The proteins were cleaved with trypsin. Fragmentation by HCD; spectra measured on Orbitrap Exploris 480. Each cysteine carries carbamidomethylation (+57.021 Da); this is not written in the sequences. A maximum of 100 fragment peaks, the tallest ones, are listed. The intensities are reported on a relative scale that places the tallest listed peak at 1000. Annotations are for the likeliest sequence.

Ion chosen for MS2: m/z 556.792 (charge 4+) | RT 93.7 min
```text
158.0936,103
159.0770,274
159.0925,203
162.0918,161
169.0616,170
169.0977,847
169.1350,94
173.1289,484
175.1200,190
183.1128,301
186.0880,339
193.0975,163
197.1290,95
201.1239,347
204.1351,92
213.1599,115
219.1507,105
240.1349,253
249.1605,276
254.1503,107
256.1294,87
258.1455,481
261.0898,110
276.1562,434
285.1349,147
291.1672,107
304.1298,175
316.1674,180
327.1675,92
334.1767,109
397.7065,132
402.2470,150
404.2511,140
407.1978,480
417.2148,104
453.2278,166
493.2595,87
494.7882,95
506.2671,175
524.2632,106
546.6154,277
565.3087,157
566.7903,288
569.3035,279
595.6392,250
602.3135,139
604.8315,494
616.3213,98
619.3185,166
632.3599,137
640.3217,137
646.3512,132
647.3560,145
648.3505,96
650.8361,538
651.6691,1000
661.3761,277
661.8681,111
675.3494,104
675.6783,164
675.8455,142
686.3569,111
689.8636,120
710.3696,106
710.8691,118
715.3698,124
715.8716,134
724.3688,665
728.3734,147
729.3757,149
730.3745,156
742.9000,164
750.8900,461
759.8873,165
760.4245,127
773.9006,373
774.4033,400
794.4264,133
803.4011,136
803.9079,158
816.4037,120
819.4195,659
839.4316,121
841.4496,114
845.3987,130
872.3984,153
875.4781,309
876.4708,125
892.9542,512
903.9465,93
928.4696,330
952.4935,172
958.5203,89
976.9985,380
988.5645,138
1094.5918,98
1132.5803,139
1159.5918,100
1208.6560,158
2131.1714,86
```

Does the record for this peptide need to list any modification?
Modifications to report: none.

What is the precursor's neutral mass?
2223.139 Da, obtained as 4 × (m/z − 1.00728).

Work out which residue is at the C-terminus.
K = lysine.

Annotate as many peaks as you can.
y2 +EK = 276.16, y3 +M = 407.20, y4 +V = 506.27, y5++ +F = 327.17, y6 +Y = 816.40, y9 +PFV = 1159.59, y11++ +NR = 715.37, y12++ +A = 750.89, y13++ +H = 819.42, y13+++ = 546.62, y14++ +F = 892.95, y14+++ = 595.64, y15++ +A = 928.47, y15+++ = 619.32, y16++ +P = 977.00, y16+++ = 651.67, y17+++ +A = 675.35, b2 +IS = 201.12, y2-H2O = 258.15, b2-H2O = 183.11, b3-H2O = 254.15, a2 = 173.13, APA internal = 240.13, SAP internal = 256.13, PAF internal = 316.17, PAFH internal = 453.23, PAFHA internal = 524.26, y17+++ isotope = 675.68, y11++ isotope = 715.87

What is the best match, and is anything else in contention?
ISAPAFHANRPFVYFVMEK [99%]

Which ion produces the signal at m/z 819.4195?
The peak at m/z 819.4195 comes from y13++, that is, the last 13 residues (HANRPFVYFVMEK), charge 2+.

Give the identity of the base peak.
Ion: y16+++. m/z: 651.6691. Corresponds to the last 16 residues (PAFHANRPFVYFVMEK), charge 3+.

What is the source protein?
Serpin-5 (692688, Q6Q2D5), residues 360 to 378.

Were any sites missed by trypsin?
Missed sites: 0.